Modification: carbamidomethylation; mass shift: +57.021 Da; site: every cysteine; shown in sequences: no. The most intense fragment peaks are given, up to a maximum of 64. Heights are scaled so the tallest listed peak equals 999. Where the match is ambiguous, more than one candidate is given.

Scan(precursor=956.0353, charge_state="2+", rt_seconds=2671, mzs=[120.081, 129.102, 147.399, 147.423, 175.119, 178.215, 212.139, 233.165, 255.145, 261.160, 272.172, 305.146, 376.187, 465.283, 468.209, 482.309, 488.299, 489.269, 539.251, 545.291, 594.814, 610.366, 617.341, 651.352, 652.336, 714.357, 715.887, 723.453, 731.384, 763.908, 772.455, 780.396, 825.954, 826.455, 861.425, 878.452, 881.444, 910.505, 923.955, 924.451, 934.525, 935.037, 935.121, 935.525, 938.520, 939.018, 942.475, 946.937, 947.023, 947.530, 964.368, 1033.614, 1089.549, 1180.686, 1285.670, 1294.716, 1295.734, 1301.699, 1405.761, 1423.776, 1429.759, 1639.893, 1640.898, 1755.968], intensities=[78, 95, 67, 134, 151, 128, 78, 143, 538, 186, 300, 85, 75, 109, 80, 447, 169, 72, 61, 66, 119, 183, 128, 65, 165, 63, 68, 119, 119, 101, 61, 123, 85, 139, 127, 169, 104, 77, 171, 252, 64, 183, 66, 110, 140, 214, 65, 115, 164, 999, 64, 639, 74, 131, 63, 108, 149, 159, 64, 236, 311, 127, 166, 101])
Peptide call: FLARENFPNVLQPLPR
P(correct): 0.99
Modified residues: none | Monoisotopic mass: 1910.0527 Da | Error: +1.8 ppm | Order not shown by the fragments: F1-L2, A3-R4, P8-N9
Interpreted peaks: 120.081 Imm-F; 175.119 y1; 233.165 a2; 255.145 y2-NH3; 261.160 b2; 272.172 y2; 465.283 y4-NH3; 482.309 y4; 488.299 b4; 594.814 b10^2; 610.366 y5; 617.341 b5; 651.352 b11^2; 714.357 b6-NH3; 723.453 y6; 731.384 b6; 763.908 b13^2; 825.954 y14^2; 826.455 y14^2 13C; 861.425 b7-NH3; 878.452 b7; 947.023 p-H2O^2; 947.530 p-NH3^2; 1033.614 y9; 1089.549 b9; 1180.686 y10; 1294.716 y11; 1301.699 b11; 1405.761 y12-H2O; 1423.776 y12; 1429.759 b12; 1639.893 b14; 1640.898 b14 13C

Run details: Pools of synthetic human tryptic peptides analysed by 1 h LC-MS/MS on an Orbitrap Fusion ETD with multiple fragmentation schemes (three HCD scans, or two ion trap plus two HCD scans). Experimental condition: run type: standard. For these spectra the fragmentation method was HCD. No biological sample was used; the peptides were synthesised.